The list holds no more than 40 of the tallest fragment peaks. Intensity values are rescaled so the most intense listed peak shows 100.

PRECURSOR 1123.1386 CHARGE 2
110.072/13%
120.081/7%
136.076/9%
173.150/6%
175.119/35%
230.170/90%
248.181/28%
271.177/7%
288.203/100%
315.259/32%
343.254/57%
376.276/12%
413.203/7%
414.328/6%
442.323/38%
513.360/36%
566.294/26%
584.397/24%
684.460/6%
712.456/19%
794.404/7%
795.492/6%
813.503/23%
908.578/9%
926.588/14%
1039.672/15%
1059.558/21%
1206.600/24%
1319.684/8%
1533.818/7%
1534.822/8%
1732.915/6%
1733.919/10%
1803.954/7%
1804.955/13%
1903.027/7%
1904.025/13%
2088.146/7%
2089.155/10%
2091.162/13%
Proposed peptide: (tmt)-IVAAQTLLPSVELDYDLR (confidence 99%)
Cleavages seen: 12 of 17 | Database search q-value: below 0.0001 | Species: Synechococcus elongatus | Observed mass: 2244.263 Da
What each peak is:
imm. Y: 136.076
y1: 175.119
cleaved tag: 230.170
y2-NH3: 271.177
y2: 288.203
a1: 315.259
b1: 343.254
internal PSVE: 413.203
a2: 414.328
b2: 442.323
b3: 513.360
y4: 566.294
b4: 584.397
a5: 684.460
b5: 712.456
y6: 794.404
b6-H2O: 795.492
b6: 813.503
b7-H2O: 908.578
b7: 926.588
b8: 1039.672
y10: 1206.600
y11: 1319.684
y13: 1533.818
y13 13C: 1534.822
y15: 1732.915
y15 13C: 1733.919
y16: 1803.954
y16 13C: 1804.955
y17: 1903.027
y17 13C: 1904.025

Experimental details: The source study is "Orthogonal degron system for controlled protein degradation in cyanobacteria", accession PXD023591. The sample was taken from Synechococcus elongatus PCC 7942 = FACHB-805. Sample details: strain: PCC 7942; method: TMT labelling, nanoLC-MS/MS Q Exactive HF-X, HCD DDA; mixed conditions: uninduced, 2 h induced, 4 h induced degron system (3 replicates each). Enzymatic digestion was performed using trypsin.